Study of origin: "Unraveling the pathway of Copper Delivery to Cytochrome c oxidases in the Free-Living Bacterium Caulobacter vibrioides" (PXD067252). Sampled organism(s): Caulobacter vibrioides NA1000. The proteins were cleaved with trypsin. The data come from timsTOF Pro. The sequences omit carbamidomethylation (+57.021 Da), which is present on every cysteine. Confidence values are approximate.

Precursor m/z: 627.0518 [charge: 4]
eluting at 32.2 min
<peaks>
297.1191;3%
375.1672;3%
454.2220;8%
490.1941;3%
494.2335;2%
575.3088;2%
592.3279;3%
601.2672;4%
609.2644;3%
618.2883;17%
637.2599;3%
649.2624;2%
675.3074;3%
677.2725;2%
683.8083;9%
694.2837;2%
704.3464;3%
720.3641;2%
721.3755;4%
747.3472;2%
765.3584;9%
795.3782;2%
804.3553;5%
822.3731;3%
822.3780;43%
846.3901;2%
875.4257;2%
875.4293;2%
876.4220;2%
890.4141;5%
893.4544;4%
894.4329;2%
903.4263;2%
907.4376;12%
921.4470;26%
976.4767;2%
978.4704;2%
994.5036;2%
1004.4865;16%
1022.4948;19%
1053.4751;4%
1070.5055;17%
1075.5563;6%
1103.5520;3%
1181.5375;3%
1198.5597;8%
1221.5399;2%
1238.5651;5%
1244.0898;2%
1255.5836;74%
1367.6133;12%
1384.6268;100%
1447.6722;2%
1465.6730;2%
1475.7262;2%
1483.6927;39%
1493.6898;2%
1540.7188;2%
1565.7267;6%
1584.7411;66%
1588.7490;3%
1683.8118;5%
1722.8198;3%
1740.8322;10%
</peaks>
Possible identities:
1) KPYNDFGVTVEGQYGEENFRR, confident
PTMs: none | Chemical formula: C111H161N31O36 | Calculated monoisotopic mass: 2504.1721 Da | Error: +2.4 ppm | Explained intensity: 87% | Cleavages seen: 12 of 20 | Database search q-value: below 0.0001 | Species: Caulobacter vibrioides | Precursor neutral mass: 2504.178 Da | Order not shown by the fragments: K1-D5, G15-E16, N18-R21
Peak annotations:
1384.6268,y11
1255.5836,y10
1584.7411,y13
822.3780,b7
1483.6927,y12
921.4470,b8
1022.4948,b9
618.2883,b5
1070.5055,y8
1004.4865,b9-H2O
907.4376,y7
1740.8322,y15
765.3584,b6
683.8083,y11-H2O++
1198.5597,y9
454.2220,y7++
1238.5651,y10-NH3
890.4141,y7-NH3
1683.8118,y14
1053.4751,y8-NH3
893.4544,a8
601.2672,b5-NH3
721.3755,y5
1722.8198,y15-H2O
490.1941,int PYND
704.3464,y5-NH3
1181.5375,y9-NH3
1103.5520,b10-H2O
375.1672,int PYN
637.2599,int PYNDF
592.3279,y4
575.3088,y4-NH3
1465.6730,y12-H2O
694.2837,int PYNDFG
747.3472,b6-H2O
994.5036,a9